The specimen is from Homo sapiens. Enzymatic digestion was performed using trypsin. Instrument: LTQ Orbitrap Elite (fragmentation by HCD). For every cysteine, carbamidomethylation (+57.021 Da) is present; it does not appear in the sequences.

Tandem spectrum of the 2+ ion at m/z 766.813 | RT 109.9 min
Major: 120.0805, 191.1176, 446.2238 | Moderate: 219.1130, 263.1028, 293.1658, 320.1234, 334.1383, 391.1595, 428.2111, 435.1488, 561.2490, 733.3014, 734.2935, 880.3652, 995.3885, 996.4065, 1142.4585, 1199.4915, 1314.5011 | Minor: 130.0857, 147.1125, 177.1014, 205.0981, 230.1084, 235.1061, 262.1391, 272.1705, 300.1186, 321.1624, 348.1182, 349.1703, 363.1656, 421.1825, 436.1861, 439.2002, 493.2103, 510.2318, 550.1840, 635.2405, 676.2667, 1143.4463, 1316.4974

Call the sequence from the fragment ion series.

The precursor at m/z 766.813 with charge 2+ has a neutral mass of 1531.611 Da.

y ions, from the C-terminus, starting at water plus a proton (19.018):
y1 147.1125: +128.0947 = K
y2 262.1391: +115.0266 = D
y3 349.1703: +87.0312 = S
y4 446.2238: +97.0535 = P
y5 561.2490: +115.0252 = D
y6 676.2667: +115.0177 = D
y7 733.3014: +57.0347 = G
y8 880.3652: +147.0638 = F
y9 995.3885: +115.0233 = D
y10 1142.4585: +147.0700 = F
y11 1199.4915: +57.0330 = G
y12 1314.5011: +115.0096 = D
From the final y ion to the full peptide (MH+): 218.12 = a gap (could be A + F, in either order)

b ions: N-terminus first, starting mass one proton (1.007):
b2 219.1130: +218.1057 = a gap (could be A + F, in either order)
b3 334.1383: +115.0253 = D
b4 391.1595: +57.0212 = G

Putting the steps together: [218.1057 Da]DGFDFGDDPSDK. This is not a full sequence.

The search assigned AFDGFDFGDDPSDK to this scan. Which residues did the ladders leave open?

218.1057 Da is AF, whose residues add up to 218.106.
Calculated mass 1531.610 Da; observed 1531.611 Da.

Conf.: 0.99
Ions assigned:
y4: 446.2238
Imm-F: 120.0805
a2: 191.1176
y8: 880.3652
y9: 995.3885
y7: 733.3014
b2: 219.1130
internal-FDG: 320.1234
y12: 1314.5011
y5: 561.2490
internal-FD: 263.1028
y11: 1199.4915
internal-DGFD: 435.1488
y4-H2O: 428.2111
b4: 391.1595
b3: 334.1383
y10: 1142.4585
y2: 262.1391
internal-FD-CO: 235.1061
y1: 147.1125
y3: 349.1703
y6: 676.2667
internal-DPS: 300.1186
b6-H2O: 635.2405
internal-GF-CO: 177.1014
a4: 363.1656
internal-GF: 205.0981
y1-NH3: 130.0857